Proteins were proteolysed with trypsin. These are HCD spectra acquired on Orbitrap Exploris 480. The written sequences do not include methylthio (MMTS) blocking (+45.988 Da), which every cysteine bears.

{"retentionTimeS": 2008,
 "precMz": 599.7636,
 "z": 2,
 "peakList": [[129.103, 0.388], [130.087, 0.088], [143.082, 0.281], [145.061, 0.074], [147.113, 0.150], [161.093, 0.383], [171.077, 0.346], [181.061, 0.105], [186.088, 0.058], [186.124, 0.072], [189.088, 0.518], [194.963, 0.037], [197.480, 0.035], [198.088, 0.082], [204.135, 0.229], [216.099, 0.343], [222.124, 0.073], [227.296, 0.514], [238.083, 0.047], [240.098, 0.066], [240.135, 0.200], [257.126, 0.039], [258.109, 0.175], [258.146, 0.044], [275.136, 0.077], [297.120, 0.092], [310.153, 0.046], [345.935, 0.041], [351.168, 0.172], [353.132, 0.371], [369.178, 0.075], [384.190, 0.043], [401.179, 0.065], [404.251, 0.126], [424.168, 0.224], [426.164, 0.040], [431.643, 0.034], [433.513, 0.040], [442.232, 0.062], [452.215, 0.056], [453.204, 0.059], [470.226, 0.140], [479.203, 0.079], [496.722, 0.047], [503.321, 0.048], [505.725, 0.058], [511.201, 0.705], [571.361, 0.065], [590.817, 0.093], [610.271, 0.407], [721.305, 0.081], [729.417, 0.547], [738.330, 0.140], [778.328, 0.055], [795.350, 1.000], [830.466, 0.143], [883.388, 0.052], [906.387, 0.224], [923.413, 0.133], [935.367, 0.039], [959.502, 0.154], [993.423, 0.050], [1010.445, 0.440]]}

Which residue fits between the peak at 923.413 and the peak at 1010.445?
Between the peaks lies a gap of 87.032, matching serine (S), for which the residue mass is 87.032.

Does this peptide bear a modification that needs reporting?
No reportable modification.

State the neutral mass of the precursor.
Using (m/z − 1.00728) × 2, the mass is 1197.513 Da.

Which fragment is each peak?
mz,ion
795.350,y8
511.201,y5
189.088,b2
1010.445,y10
610.271,y6
129.103,y1-H2O
161.093,a2
353.132,y3
171.077,b2-H2O
216.099,int(SQ)
204.135,y2
424.168,y4
906.387,y9-NH3
240.135,int(VSA-H2O)
258.109,b3-H2O
147.113,y1
738.330,y7
923.413,y9
130.087,y1-NH3
198.088,int(SQ-H2O)
721.305,y7-NH3
186.124,y2-H2O
401.179,int(SQGQ)
453.204,y9-H2O++
505.725,y10++
186.088,int(QG)
778.328,y8-NH3
993.423,y10-NH3
496.722,y10-H2O++
258.146,int(VSA)

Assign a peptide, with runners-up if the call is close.
STSQGQVSACGK (confident, 99%)

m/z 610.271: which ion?
Ion y6 is the peak at m/z 610.271: the last 6 residues (VSACGK), charge 1+.

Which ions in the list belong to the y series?
y1, y2, y3, y4, y5, y6, y7, y8, y9 and y10.

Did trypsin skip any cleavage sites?
Zero.

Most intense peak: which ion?
That peak, m/z 795.350, is y8: the last 8 residues (GQVSACGK), charge 1+.